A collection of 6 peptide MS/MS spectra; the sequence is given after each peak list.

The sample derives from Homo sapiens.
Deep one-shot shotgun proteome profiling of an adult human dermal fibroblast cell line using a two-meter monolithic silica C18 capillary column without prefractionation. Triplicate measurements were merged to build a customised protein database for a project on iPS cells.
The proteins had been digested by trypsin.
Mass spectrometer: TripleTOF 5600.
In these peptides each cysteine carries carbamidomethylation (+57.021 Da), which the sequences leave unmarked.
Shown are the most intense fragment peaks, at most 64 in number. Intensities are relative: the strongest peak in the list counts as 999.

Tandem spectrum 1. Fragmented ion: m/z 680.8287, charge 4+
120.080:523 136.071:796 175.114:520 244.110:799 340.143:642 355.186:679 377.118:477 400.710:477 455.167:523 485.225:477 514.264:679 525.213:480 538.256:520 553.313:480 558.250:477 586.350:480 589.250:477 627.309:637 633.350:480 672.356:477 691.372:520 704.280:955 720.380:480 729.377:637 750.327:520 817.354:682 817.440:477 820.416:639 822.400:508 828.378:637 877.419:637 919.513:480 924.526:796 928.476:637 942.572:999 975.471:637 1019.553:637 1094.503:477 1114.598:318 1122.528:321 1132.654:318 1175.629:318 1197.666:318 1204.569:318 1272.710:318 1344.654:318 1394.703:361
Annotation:
* 672.356 = y6
* 729.377 = y7 +G
* 400.710 = y8++ +A
* 928.476 = y10 +GA
* 377.118 = b3 +CES
* 704.280 = b6 +LVD
* 1394.703 = y14-H2O
Possible sequences:
#1 CESLVDIYSQLQQEVGAAGGELEPK	90%

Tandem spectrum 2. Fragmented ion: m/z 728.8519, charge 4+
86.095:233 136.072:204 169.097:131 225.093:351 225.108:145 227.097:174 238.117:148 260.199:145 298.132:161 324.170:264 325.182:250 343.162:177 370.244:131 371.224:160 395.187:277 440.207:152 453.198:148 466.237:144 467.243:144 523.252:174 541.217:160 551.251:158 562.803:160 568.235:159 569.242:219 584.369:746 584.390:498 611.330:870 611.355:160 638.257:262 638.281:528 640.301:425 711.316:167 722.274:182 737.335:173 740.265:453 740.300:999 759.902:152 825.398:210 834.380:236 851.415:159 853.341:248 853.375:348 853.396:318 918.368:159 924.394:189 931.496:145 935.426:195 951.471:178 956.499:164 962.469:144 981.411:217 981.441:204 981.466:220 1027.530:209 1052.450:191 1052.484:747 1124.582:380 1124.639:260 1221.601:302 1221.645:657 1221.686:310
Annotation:
* 260.199 = y2 +LK
* 584.369 = y5 +PVQ
* 956.499 = y8 +EQD
* 1027.530 = y9 +A
* 1124.582 = y10 +P
* 562.803 = y10++
* 1221.645 = y11 +P
* 611.330 = y11++
* 759.902 = y14++ +PEA
* 324.170 = b3 +SHV
* 568.235 = b5 +ED
* 853.375 = b8 +GDI
* 924.394 = b9 +A
* 981.441 = b10 +G
* 1052.450 = b11 +A
* 370.244 = y3-H2O
* 371.224 = y3-NH3
* 1221.601 = y25-H2O++
* 722.274 = b7-H2O
* 737.335 = b16-H2O++
* 343.162 = int PASS
* 523.252 = int PPAEQ
* 638.281 = int PPAEQD
* 86.095 = imm. L/I
Possible sequences:
#1 SHVEDGDIAGAPASSPEAPPAEQDPVQLK	90%

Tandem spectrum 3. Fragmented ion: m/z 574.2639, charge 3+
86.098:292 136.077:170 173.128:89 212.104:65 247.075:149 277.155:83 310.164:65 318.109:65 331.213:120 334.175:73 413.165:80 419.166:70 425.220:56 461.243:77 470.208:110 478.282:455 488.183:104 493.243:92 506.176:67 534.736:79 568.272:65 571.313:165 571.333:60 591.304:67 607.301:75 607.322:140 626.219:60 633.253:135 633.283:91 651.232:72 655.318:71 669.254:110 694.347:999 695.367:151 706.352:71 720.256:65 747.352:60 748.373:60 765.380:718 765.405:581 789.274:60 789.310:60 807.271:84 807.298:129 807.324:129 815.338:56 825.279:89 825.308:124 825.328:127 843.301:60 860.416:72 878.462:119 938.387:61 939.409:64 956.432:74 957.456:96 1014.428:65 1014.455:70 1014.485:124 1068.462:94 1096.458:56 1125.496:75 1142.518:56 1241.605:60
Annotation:
* 331.213 = y3 +GVR
* 478.282 = y4 +F
* 607.322 = y5 +E
* 694.347 = y6 +S
* 765.380 = y7 +A
* 878.462 = y8 +I
* 247.075 = b2 +MD
* 318.109 = b3 +A
* 419.166 = b4 +T
* 669.254 = b6 +SY
* 461.243 = y4-NH3
* 748.373 = y7-NH3
* 488.183 = b5-H2O
* 651.232 = b6-H2O
* 825.308 = b8-H2O
* 938.387 = b9-H2O
* 1096.458 = b11-H2O
* 568.272 = precursor-H2O+++
* 86.098 = imm. L/I
* 136.077 = imm. Y
Possible sequences:
#1 MDATSYSSIASEFGVR	99%

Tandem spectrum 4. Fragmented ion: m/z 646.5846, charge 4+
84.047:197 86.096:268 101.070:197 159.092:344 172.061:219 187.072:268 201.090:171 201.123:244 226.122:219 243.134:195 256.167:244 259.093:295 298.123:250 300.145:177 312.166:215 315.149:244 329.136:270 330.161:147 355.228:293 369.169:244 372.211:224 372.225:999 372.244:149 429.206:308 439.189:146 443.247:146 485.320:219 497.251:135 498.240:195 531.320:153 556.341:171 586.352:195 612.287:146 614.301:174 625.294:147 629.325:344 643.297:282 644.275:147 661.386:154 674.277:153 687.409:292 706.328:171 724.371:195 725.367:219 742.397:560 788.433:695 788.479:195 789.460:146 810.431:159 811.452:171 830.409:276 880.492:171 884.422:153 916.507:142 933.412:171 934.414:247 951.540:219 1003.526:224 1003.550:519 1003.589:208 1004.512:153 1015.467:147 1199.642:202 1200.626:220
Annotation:
* 372.225 = y3 +PQK
* 586.352 = y5 +TL
* 687.409 = y6 +T
* 916.507 = y8 +QT
* 1003.550 = y9 +S
* 1199.642 = y11 +PV
* 187.072 = b2 +GE
* 429.206 = b4 +LE
* 629.325 = b6 +SI
* 742.397 = b7 +L
* 86.096 = imm. L/I
* 101.070 = imm. Q
* 159.092 = imm. W
Possible sequences:
#1 GELESILWQAEQPVSQTTTLPQK	90%

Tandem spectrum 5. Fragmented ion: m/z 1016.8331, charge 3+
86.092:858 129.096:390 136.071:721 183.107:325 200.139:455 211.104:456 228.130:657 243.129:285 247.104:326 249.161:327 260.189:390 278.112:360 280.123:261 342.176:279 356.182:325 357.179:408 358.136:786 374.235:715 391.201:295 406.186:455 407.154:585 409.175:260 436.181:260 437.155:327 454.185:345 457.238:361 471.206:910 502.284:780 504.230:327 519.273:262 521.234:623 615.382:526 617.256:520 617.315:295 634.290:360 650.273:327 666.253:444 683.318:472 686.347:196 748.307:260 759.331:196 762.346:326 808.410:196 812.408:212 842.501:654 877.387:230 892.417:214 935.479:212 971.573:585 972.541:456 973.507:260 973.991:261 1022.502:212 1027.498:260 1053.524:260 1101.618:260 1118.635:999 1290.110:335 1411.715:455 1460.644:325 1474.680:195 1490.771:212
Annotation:
* 374.235 = y3 +NLK
* 615.382 = y5 +IQ
* 842.501 = y7 +NI
* 1118.635 = y9 +FE
* 228.130 = b2 +LN
* 342.176 = b3 +N
* 634.290 = b5 +EY
* 211.104 = b2-NH3
* 454.185 = b4-NH3
* 617.256 = b5-NH3
* 200.139 = a2
* 357.179 = int ELN
* 358.136 = int NNE
* 407.154 = int NEY
Possible sequences:
#1 LNNEYLELNYKEDEYFENIIQNLK	90%

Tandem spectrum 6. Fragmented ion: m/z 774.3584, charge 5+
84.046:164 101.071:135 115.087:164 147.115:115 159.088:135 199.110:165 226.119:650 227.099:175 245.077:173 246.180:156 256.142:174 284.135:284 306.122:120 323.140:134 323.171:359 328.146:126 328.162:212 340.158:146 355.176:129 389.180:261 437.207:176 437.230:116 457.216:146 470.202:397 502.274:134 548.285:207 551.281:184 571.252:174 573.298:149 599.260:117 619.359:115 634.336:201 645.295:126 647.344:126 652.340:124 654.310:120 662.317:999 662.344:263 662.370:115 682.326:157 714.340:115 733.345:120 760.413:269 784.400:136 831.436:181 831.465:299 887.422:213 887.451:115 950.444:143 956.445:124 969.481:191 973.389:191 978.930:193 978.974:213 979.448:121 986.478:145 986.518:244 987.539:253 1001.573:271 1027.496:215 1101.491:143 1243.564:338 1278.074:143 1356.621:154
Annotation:
* 147.115 = y1 +K
* 246.180 = y2 +V
* 1243.564 = y10
* 1356.621 = y11 +L
* 950.444 = y16++
* 1278.074 = y22++
* 340.158 = b3 +NPQ
* 437.207 = b4 +P
* 662.317 = b6 +PQ
* 887.451 = b8 +PQ
* 986.518 = b9 +V
* 323.140 = b3-NH3
* 645.295 = b6-NH3
* 969.481 = b9-NH3
* 634.336 = a6
* 323.171 = int PQP
* 355.176 = int PWA
* 470.202 = int PWAD
* 548.285 = int PQPPQ
* 551.281 = int PQVPE
* 101.071 = imm. Q
Possible sequences:
#1 NPQPPQPQVPETPWADEGGSVYHLTDEDFDQFVK	90%